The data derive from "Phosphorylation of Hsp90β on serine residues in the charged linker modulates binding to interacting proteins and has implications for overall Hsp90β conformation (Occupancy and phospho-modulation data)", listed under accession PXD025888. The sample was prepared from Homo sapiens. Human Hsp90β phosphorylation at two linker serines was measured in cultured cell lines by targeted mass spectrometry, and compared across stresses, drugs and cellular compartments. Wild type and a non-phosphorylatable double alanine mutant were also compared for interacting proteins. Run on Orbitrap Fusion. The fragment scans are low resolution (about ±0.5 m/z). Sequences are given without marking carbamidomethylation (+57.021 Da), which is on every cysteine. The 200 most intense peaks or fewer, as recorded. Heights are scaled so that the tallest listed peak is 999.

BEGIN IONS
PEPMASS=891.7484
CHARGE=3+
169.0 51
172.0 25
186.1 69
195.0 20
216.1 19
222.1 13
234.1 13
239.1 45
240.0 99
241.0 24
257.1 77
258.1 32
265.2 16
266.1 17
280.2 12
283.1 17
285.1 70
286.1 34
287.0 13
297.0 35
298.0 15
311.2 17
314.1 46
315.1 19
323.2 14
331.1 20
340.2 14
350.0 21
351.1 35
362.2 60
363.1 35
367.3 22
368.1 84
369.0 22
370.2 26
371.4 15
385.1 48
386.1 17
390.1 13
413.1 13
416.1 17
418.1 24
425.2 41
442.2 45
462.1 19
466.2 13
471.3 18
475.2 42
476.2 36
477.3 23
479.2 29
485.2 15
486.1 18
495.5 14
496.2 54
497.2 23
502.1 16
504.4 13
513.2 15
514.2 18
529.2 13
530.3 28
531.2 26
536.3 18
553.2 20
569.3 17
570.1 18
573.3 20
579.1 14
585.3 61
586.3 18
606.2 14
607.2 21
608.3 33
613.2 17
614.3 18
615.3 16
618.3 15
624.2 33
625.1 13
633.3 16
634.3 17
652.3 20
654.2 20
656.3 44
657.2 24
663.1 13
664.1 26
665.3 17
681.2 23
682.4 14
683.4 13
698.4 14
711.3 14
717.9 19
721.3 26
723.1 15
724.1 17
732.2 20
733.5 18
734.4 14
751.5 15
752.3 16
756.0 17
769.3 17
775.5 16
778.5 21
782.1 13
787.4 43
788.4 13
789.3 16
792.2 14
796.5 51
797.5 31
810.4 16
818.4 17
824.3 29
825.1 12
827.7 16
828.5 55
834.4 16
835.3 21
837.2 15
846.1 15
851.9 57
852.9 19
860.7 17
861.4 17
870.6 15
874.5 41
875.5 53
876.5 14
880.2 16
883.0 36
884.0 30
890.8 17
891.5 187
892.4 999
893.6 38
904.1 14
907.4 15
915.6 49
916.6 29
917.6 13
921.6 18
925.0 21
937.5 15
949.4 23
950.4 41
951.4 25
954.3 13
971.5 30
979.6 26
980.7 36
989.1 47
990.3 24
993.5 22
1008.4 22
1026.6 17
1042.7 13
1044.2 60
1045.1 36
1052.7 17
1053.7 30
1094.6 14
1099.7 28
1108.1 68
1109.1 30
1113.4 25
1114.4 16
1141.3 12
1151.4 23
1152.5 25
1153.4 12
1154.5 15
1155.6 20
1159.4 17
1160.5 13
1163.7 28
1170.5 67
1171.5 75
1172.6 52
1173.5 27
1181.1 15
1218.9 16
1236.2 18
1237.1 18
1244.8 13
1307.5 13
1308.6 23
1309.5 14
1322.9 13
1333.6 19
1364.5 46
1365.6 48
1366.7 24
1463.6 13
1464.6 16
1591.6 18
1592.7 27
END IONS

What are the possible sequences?
* GQQQQQQQQGAVGHGYYMAGGTSQK(+8), 99%

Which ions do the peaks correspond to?
b2 at 186.1, y2 at 283.1, b3 at 314.1, y3 at 370.2, b4 at 442.2, y4 at 471.3, y6 at 585.3, y6 13C at 586.3, y7 at 656.3, y7 13C at 657.2, b6 at 698.4, b14^2 at 752.3, y8 at 787.4, y8 13C at 788.4, y16^2 at 796.5, y17^2 at 860.7, y9 at 950.4, y9 13C at 951.4, b8 at 954.3, y20^2 at 1052.7, y10 at 1113.4, y10 13C at 1114.4, y11 at 1170.5, y23^2 at 1244.8, y12 at 1307.5, y24^2 at 1308.6, y13 at 1364.5, y13 13C at 1365.6, y14 at 1463.6, y16 at 1591.6

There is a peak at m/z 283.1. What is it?
m/z 283.1 is y2: the last 2 residues (QK), charge 1+.

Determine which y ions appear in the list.
y2, y3, y4, y6, y7, y8, y9, y10, y11, y12, y13, y14, y16, y17, y20, y23 and y24.

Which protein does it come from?
Angiomotin-like protein 1 (AMOTL1, Q8IY63), residues 203 to 227.